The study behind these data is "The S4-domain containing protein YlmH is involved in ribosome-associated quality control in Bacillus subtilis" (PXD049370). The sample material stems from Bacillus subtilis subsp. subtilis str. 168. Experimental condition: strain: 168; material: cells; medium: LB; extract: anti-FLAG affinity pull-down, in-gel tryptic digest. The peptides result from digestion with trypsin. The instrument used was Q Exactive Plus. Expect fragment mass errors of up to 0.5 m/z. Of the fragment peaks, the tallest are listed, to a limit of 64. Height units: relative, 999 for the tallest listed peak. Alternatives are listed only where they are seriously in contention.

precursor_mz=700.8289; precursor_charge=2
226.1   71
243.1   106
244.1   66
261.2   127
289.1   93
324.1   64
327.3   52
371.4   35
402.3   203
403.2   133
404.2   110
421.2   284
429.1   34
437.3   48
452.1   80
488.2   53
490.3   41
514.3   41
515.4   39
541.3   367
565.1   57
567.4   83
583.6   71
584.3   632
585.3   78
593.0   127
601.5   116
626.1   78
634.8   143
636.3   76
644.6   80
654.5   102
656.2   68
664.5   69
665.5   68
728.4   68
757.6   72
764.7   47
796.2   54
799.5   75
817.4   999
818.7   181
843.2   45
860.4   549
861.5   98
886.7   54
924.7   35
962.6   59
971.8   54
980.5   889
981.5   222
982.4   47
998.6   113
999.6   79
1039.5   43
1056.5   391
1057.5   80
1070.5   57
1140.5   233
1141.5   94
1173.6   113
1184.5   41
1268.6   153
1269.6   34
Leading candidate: TDKPVYLYC(+57.02)QN (prob. 99%)
Modifications: carbamidomethylation on C9
Monoisotopic mass: 1399.6442 Da
Precursor mass error: -0.7 ppm
Share of listed intensity explained: 66%
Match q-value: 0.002
Fragment matches: y2-H2O (243.1), y2 (261.2), y3 (421.2), b5 (541.3), y4 (584.3), y4 M+1 (585.3), y9 2+ (593.0), b10 2+ (634.8), b7-H2O (799.5), b7 (817.4), y6-NH3 (843.2), y6 (860.4), y6 M+1 (861.5), b8-H2O (962.6), b8 (980.5), b8 M+1 (981.5), y8-NH3 (1039.5), y8 (1056.5), y8 M+1 (1057.5), b9 (1140.5), b9 M+1 (1141.5), b10 (1268.6), b10 M+1 (1269.6)